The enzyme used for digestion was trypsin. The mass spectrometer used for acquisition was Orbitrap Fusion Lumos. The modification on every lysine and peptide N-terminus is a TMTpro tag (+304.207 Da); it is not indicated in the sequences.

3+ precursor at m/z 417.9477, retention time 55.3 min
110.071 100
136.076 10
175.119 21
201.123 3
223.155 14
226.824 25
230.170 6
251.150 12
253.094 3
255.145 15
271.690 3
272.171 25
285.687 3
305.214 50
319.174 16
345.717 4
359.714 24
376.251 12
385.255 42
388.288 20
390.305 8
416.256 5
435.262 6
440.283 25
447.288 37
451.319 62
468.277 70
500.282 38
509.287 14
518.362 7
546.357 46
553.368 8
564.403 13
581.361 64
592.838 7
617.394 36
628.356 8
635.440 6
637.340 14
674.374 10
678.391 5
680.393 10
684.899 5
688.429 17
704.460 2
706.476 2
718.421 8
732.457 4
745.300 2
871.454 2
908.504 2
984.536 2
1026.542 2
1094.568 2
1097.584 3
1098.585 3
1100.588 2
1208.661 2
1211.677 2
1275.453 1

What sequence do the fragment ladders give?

A precursor at m/z 417.9477 with charge 3+ means a neutral mass of 1250.821 Da.

From a start of water plus a proton (19.018), the y ions read from the C-terminal end:
y1 451.319: +432.301 = K(+304.21)
y2 564.403: +113.084 = L/I
y3 635.440: +71.037 = A
y4 706.476: +71.036 = A
How far from the last y ion to MH+? 545.35 = a gap (could be L/I + Q, after taking off the terminal +304.21, in either order)

b-ion ladder, read starting at the N-terminus, from a single proton (1.007):
b1 376.251: +375.244 = A with the terminal +304.21
b2 447.288: +71.037 = A
b3 546.357: +99.069 = V
b4 617.394: +71.037 = A
b5 688.429: +71.035 = A
Last b -> MH+ - H2O (whole peptide): 545.39 = a gap (could be K(+304.21) + L/I, in either order)

Result: AAVAAIK, 1250.821 Da (calculated). Note that the steps do not separate L from I.

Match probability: 99%
Fragment matches:
ion	m/z
y1	451.319
y2	564.403
y3	635.440
y4	706.476
b1	376.251
b2	447.288
b3	546.357
b4	617.394
b5	688.429
a3	518.362
intact tag	305.214
Probable second peptide in the scan: YLHLADKHDLPR [z=5] - y1 175.119, y2 272.171, y3 385.255, y4 500.282, b2 581.361, y5 637.340, b3 718.421